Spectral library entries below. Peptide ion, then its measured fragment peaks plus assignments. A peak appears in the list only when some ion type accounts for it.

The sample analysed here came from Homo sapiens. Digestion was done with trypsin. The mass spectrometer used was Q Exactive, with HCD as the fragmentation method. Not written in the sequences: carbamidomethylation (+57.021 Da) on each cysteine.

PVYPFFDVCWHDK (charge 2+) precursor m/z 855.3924
120.0810 73 immonium F
129.1023 21 y1-H2O
130.0861 10 y1-NH3
136.0757 91 immonium Y
147.1126 17 y1
159.0918 14 immonium W
169.1335 100 a2
197.1283 81 b2
217.1332 23 internal PF-CO
245.1272 24 internal PF
253.0925 19 internal HD
261.1234 8 internal YP
324.1466 9 internal WH
360.1927 9 b3
399.1981 21 y3
507.2241 18 internal PFFD
585.2764 17 y4
606.2927 7 internal PFFDV
745.3071 13 y5
766.3168 7 internal PFFDVC
844.3867 8 y6
959.3976 8 y7
1106.4774 10 y8
1350.5958 13 y10
P(correct): 99%